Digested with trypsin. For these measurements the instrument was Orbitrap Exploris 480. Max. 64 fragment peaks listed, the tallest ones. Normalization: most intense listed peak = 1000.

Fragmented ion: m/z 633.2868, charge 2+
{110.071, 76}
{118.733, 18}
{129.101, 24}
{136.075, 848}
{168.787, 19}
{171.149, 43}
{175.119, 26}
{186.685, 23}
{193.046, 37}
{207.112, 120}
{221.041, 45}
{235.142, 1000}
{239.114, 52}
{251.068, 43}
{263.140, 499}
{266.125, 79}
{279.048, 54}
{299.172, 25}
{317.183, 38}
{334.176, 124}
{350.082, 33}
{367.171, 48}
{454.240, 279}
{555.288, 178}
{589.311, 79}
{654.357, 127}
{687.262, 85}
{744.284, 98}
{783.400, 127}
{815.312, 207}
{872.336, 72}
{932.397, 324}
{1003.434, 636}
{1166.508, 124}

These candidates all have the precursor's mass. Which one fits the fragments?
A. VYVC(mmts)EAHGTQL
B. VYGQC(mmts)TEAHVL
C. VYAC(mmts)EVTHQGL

C fits best.

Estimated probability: 99%
Ions assigned: a2 = 235.142, immonium Y = 136.075, y9 = 1003.434, b2 = 263.140, y8 = 932.397, y4 = 454.240, y5 = 555.288, y6 = 654.357, y7 = 783.400, y10 = 1166.508, b3 = 334.176, int HQ = 266.125, immonium H = 110.071, int C(mmts)E = 279.048, int TH = 239.114, int THQ = 367.171, int AC(mmts) = 221.041, y3 = 317.183, int AC(mmts)-CO = 193.046, int AC(mmts)E = 350.082, y3-H2O = 299.172